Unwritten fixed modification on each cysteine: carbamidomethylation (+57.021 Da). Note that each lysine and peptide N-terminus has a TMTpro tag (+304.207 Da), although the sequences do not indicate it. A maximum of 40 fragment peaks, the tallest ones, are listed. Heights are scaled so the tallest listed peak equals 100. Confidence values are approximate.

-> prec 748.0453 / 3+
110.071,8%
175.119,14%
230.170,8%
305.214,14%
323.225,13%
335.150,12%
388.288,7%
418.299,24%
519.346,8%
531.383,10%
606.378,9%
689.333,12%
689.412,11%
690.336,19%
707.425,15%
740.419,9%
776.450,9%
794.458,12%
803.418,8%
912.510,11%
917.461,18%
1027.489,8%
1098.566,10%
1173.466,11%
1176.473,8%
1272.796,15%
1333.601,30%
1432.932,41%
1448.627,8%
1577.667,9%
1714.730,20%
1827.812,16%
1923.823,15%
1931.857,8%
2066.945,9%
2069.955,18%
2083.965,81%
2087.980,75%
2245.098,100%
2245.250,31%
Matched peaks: 175.119 = y1+ +R | 689.333 = y6+ | 418.299 = b1+ +L | 519.346 = b2+ +T | 606.378 = b3+ +S | 707.425 = b4+ +T | 794.458 = b5+ +S | 1027.489 = y9-NH3+ | 689.412 = b4-H2O+ | 776.450 = b5-H2O+ | 305.214 = tag ion
Call: LTSTSTSDTQNINNSAQR - strong, 90%
PTMs: only the fixed ones; Monoisotopic mass: 2241.1158 Da; Error: -0.8 ppm; Bonds covered: 7 of 17; Protein: Fibroblast growth factor receptor substrate 2 (Frs2, A0A8I6A9E6); Organism: Rattus norvegicus

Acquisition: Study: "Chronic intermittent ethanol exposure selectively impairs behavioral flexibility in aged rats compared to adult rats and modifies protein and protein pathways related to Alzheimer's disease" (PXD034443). The biological material was derived from Rattus norvegicus. Experimental condition: material: hippocampus; time: aged (70 weeks old at start); tmt mix: ethanol gavage and water gavage rats; fraction: 22. The proteins were cleaved with trypsin. The data come from Q Exactive HF.